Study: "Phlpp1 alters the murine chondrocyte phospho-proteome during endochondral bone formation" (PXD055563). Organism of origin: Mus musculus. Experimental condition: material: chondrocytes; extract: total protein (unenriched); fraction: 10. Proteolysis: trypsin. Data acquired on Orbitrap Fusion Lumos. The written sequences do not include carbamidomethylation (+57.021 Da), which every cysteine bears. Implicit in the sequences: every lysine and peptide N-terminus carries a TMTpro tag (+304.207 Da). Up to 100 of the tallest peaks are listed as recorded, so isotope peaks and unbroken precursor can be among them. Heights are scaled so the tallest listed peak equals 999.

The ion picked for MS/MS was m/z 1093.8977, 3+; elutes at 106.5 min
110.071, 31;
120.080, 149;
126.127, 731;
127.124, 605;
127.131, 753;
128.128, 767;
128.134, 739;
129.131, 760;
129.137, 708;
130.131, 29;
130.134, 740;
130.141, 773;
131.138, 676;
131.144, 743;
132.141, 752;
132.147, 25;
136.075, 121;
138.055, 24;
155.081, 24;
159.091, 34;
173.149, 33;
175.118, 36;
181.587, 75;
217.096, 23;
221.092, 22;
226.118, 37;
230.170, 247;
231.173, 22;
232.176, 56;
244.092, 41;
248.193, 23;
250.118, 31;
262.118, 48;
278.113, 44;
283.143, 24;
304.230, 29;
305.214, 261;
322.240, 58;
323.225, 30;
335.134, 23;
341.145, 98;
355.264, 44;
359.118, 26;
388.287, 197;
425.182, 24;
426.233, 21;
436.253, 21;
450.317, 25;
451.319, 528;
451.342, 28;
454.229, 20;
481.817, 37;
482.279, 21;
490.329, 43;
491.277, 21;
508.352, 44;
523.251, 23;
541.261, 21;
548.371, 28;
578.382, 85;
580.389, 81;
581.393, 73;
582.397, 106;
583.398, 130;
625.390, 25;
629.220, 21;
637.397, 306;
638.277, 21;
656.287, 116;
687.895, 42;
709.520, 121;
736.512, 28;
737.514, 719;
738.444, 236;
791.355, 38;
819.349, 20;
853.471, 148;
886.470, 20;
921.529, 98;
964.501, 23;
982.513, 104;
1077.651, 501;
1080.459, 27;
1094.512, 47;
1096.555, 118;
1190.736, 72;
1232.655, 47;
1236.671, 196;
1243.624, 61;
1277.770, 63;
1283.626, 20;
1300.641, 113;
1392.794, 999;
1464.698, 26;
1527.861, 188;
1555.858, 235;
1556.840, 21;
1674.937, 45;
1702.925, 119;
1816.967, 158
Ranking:
- KPGADLSDYFNYGFNEDTWK	99%
Formula: C133[13C]21H222N28[15N]6O44; Calculated monoisotopic mass: 3278.6706 Da; Precursor mass error: +0.2 ppm; Share of listed intensity explained: 86%; Cleavages seen: 17 of 19; Precursor neutral mass: 3278.671 Da; Residues whose order the peaks leave open: P2-A4
Ion assignments:
b8 1392.794
reporter 130.141
reporter 128.128
reporter 129.131
reporter 127.131
reporter 132.141
reporter 131.144
reporter 130.134
reporter 128.134
reporter 126.127
b1 737.514
reporter 129.137
reporter 131.138
reporter 127.124
y1 451.319
b5 1077.651
y2 637.397
tag ion 305.214
y3 738.444
b9 1555.858
a9 1527.861
b11 1816.967
imm F 120.080
y4 853.471
imm Y 136.075
a1 709.520
b10 1702.925
y6 1096.555
y8 1300.641
y5 982.513
int. PGAD 341.145
b6 1190.736
b7 1277.770
y7 1243.624
int. FN 262.118
a10 1674.937
int. NY 278.113
b8-H2O++ 687.895
int. NE 244.092
int. PGA 226.118
b4++ 481.817
imm W 159.091
int. NY-CO 250.118
reporter 130.131
int. NED 359.118
reporter 132.147
int. PG 155.081
int. YFN 425.182
int. NYG 335.134
y5-H2O 964.501
int. YG 221.092
int. PGADLS 541.261
int. PGADL 454.229
y8-NH3 1283.626